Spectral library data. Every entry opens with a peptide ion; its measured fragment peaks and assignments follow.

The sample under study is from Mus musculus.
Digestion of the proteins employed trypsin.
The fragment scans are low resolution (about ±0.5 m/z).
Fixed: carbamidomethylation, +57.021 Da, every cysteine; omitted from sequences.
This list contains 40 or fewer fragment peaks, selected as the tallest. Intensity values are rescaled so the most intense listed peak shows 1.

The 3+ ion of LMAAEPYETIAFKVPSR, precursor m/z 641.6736
m/z 120.15, Int. 0.150 imm. F
m/z 129.08, Int. 0.190
m/z 136.08, Int. 0.125 imm. Y
m/z 143.07, Int. 0.176
m/z 169.08, Int. 1.000
m/z 175.12, Int. 0.135 y1+
m/z 201.10, Int. 0.107
m/z 217.13, Int. 0.770 a2+
m/z 218.14, Int. 0.110
m/z 233.13, Int. 0.312
m/z 245.11, Int. 0.374 b2+
m/z 261.16, Int. 0.205
m/z 272.11, Int. 0.105
m/z 316.20, Int. 0.152 b3+
m/z 359.21, Int. 0.501 y3+
m/z 390.18, Int. 0.252
m/z 458.31, Int. 0.228 y4+
m/z 473.25, Int. 0.194
m/z 491.19, Int. 0.158
m/z 574.62, Int. 0.144 y10++
m/z 586.36, Int. 0.288 y5+
m/z 587.31, Int. 0.112 y5+ M+1
m/z 656.14, Int. 0.142 y11++
m/z 695.59, Int. 0.114 y12-H2O++
m/z 704.64, Int. 0.826 y12++
m/z 705.50, Int. 0.274
m/z 733.52, Int. 0.414 y6+ or b13++
m/z 734.47, Int. 0.156
m/z 760.10, Int. 0.247 y13-H2O++
m/z 804.55, Int. 0.780 y7+
m/z 805.49, Int. 0.352 y7+ M+1
m/z 840.18, Int. 0.120 y15++
m/z 917.60, Int. 0.247 y8+
m/z 918.56, Int. 0.177 y8+ M+1
m/z 1018.60, Int. 0.352 y9+
m/z 1019.62, Int. 0.198 y9+ M+1
m/z 1147.68, Int. 0.178 y10+
m/z 1148.70, Int. 0.145 y10+ M+1
m/z 1407.79, Int. 0.149 y12+
m/z 1408.80, Int. 0.128 y12+ M+1
Posterior probability: 99%